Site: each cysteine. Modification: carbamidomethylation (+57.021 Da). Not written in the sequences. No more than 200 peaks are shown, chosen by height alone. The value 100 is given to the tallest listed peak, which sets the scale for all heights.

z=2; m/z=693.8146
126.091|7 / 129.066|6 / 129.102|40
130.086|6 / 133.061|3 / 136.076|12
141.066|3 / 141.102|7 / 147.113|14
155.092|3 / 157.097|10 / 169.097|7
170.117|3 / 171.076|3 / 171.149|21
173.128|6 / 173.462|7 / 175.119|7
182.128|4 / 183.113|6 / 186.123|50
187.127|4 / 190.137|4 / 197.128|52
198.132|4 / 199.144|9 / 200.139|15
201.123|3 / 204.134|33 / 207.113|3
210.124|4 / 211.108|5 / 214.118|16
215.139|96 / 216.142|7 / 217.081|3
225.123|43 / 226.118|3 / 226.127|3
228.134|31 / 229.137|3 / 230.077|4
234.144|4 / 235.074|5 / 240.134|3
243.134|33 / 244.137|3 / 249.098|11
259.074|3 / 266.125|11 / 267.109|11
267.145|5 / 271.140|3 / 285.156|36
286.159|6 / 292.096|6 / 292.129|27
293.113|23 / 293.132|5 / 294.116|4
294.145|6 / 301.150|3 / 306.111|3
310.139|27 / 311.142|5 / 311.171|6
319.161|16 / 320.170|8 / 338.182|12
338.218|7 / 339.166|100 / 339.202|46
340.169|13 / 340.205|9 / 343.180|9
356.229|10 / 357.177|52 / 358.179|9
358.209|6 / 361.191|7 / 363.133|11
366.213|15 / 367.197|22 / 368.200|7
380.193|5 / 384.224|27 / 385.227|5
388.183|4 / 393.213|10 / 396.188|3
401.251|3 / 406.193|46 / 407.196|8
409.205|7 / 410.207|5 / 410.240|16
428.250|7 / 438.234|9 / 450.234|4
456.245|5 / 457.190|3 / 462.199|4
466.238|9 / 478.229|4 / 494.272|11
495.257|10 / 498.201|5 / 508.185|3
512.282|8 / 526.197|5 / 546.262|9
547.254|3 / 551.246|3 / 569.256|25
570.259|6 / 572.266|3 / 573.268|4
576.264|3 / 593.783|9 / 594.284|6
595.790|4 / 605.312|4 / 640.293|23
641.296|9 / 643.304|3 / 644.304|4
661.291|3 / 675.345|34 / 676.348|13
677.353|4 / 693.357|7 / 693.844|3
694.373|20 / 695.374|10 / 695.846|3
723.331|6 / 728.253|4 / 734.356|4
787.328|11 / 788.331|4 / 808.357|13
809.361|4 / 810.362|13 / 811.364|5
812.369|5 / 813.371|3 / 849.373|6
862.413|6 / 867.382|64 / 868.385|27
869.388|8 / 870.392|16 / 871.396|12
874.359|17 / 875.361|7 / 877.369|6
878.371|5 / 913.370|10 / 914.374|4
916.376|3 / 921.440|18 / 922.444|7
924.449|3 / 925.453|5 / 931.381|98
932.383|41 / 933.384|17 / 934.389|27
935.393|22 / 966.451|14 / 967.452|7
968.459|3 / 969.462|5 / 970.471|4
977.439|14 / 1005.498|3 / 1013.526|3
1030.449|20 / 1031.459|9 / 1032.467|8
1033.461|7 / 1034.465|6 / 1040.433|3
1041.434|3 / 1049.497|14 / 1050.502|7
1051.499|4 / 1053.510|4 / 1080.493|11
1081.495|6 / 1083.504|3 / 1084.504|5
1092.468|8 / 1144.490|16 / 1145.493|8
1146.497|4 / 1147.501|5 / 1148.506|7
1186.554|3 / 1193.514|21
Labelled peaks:
129.102: y1-H2O
130.086: y1-NH3
136.076: imm. Y
147.113: y1
186.123: y2-H2O
187.127: y2-H2O isotope
204.134: y2
215.139: a2
216.142: a2 isotope
225.123: b2-H2O
226.127: b2-H2O isotope
243.134: b2
244.137: b2 isotope
271.140: NVG internal
292.096: GSM[Oxidation] internal
301.150: y3-H2O
306.111: SM[Oxidation]A internal
319.161: y3
339.166: b3-H2O
340.169: b3-H2O isotope
357.177: b3
358.179: b3 isotope
363.133: GSM[Oxidation]A internal
384.224: LNVG internal
385.227: LNVG internal isotope
388.183: y4-H2O
406.193: y4
407.196: y4 isotope
428.250: a4
438.234: b4-H2O
456.245: b4
457.190: y9-H2O 2+
495.257: b5-H2O
551.246: y5-H2O
569.256: y5
570.259: y5 isotope
640.293: y6
641.296: y6 isotope
723.331: y7-CH4SO
787.328: y7
788.331: y7 isotope
810.362: y8-CH4SO
811.364: y8-CH4SO isotope
812.369: y8-CH4SO 2nd isotope
813.371: y8-CH4SO 3rd isotope
867.382: y9-CH4SO
868.385: y9-CH4SO isotope
869.388: y9-CH4SO 2nd isotope
874.359: y8
875.361: y8 isotope
913.370: y9-H2O
914.374: y9-H2O isotope
931.381: y9
932.383: y9 isotope
933.384: y9 2nd isotope
966.451: y10-CH4SO
967.452: y10-CH4SO isotope
968.459: y10-CH4SO 2nd isotope
1030.449: y10
1031.459: y10 isotope
1032.467: y10 2nd isotope
1080.493: y11-CH4SO
1081.495: y11-CH4SO isotope
1144.490: y11
1145.493: y11 isotope
1146.497: y11 2nd isotope
1147.501: y11 3rd isotope
Likeliest peptide: ELNVGSM[Oxidation]AYSDGK [high]
Formula: C57H91N15O23S
Calculated mass: 1385.6133 Da
Bond coverage: 11 of 12
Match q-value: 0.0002
Measured neutral mass: 1385.615 Da
Order not shown by the fragments: E1-L2
Likely interfering peptide: SIHQIFDEQNR, 2+, precursor 693.84. Ions: y1 175.119, b2 201.123, b3 338.182, b4 466.238, y4 546.262, y5 661.291, y6 808.357, y7 921.440, y8 1049.497, y9 1186.554

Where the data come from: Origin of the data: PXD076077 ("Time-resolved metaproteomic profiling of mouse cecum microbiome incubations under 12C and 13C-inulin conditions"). Proteolysis was carried out with trypsin. Instrument: Orbitrap Fusion (fragmentation by HCD).